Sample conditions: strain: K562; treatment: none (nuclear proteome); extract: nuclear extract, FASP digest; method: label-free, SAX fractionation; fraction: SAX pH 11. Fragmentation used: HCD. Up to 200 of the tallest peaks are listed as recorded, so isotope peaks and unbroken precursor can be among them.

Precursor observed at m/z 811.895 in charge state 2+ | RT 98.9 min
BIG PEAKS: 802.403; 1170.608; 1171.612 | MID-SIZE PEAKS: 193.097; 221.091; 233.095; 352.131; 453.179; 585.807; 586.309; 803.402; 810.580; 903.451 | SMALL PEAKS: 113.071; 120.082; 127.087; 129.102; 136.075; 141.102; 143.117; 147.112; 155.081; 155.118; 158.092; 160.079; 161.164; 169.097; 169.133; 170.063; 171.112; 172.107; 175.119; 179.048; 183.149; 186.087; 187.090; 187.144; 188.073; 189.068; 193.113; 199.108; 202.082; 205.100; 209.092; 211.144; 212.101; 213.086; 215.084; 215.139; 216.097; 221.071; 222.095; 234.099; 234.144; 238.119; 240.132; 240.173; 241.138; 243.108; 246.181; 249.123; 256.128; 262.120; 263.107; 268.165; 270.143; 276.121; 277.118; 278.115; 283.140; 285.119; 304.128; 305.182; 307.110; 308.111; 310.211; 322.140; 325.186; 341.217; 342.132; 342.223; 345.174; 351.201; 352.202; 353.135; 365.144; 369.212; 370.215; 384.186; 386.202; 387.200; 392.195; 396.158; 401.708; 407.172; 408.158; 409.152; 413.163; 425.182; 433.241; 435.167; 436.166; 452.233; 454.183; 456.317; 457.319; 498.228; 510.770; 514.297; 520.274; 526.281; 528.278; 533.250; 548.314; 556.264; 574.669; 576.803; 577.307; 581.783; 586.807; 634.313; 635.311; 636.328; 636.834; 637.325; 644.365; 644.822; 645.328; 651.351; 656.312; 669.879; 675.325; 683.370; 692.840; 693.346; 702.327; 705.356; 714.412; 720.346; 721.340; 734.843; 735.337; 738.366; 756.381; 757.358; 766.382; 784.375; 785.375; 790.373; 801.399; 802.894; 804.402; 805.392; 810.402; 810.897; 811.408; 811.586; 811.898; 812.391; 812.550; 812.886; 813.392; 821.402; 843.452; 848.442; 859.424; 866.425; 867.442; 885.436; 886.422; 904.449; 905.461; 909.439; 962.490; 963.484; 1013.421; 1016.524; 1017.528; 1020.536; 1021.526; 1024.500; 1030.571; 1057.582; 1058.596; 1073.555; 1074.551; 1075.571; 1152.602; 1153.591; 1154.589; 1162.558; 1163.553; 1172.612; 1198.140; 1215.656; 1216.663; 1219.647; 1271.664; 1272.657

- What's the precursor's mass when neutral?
  1621.775 Da, obtained as 2 × (m/z − 1.00728).

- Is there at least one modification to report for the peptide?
  No, nothing to report.

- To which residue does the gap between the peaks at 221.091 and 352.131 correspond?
  The gap comes to 131.040. The residue that fits is methionine (M), residue mass 131.040.

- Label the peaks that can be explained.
  147.112 is y1 | 234.144 is y2 | 305.182 is y3 | 433.241 is y4 | 520.274 is y5 | 634.313 is y6 | 705.356 is y7 | 802.403 is y8 | 401.708 is y8++ | 903.451 is y9 | 452.233 is y9++ | 1016.524 is y10 | 1073.555 is y11 | 1170.608 is y12 | 585.807 is y12++ | 1271.664 is y13 | 636.328 is y13++ | 221.091 is b2 | 352.131 is b3 | 453.179 is b4 | 720.346 is b7 | 129.102 is y1-H2O | 785.375 is y8-NH3 | 885.436 is y9-H2O | 886.422 is y9-NH3 | 528.278 is y11-H2O++ | 1152.602 is y12-H2O | 1153.591 is y12-NH3 | 576.803 is y12-H2O++ | 692.840 is y14-H2O++ | 693.346 is y14-NH3++ | 435.167 is b4-H2O | 702.327 is b7-H2O | 193.097 is a2 | 425.182 is a4 | 802.894 is p-H2O++ | 811.898 is p++ | 127.087 is PG-CO internal | 141.102 is PA-CO internal | 143.117 is GL-CO internal | 155.081 is PG internal | 158.092 is AN-CO internal | 169.097 is PA internal | 171.112 is GL internal | 186.087 is AN internal | 187.144 is LT-CO internal | 199.108 is TP internal | 202.082 is NS internal | 205.100 is MT-CO internal | 215.084 is MT-H2O internal | 215.139 is LT internal | 216.097 is SQ internal | 233.095 is MT internal | 238.119 is TPG-H2O internal | 256.128 is TPG internal | 268.165 is PGL internal | 270.143 is TPA internal | 283.140 is PAN internal | 369.212 is TPGL internal | 384.186 is TPAN internal | 396.158 is YMT internal | 498.228 is PANSQ internal | 136.075 is imm Y | 187.090 is AN internal isotope | 222.095 is b2 isotope | 234.099 is MT internal isotope | 353.135 is b3 isotope | 370.215 is TPGL internal isotope | 436.166 is b4-H2O isotope | 454.183 is b4 isotope | 577.307 is y12-H2O++ isotope | 586.309 is y12++ isotope | 586.807 is y12++ 2nd isotope | 635.311 is y6 isotope | 636.834 is y13++ isotope | 803.402 is y8 isotope | 804.402 is y8 2nd isotope | 904.449 is y9 isotope | 1017.528 is y10 isotope | 1074.551 is y11 isotope | 1154.589 is y12-NH3 isotope | 1171.612 is y12 isotope | 1172.612 is y12 2nd isotope | 1272.657 is y13 isotope

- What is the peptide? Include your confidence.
  GYMTPGLTPANSQASK
Probability correct: 0.99

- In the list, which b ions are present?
  b2, b3, b4 and b7.